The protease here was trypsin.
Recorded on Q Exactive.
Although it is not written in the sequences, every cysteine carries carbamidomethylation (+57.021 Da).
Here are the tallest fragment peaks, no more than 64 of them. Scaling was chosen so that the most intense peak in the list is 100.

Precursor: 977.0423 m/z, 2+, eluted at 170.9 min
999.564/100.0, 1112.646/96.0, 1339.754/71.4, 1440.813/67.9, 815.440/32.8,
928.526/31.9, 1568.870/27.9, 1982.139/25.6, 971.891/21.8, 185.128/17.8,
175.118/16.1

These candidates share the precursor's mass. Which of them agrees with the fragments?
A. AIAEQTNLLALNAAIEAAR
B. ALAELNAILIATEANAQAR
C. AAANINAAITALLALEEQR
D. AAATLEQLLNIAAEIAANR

A, that is, AIAEQTNLLALNAAIEAAR. Match counts for b and y ions: 9 for A, 3 for B, 1 for C and 3 for D.

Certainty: almost certain
Matched peaks: y1 at 175.12; b2 at 185.13; y8 at 815.44; y9 at 928.53; y10 at 999.56; y11 at 1112.65; y13 at 1339.75; y14 at 1440.81; y15 at 1568.87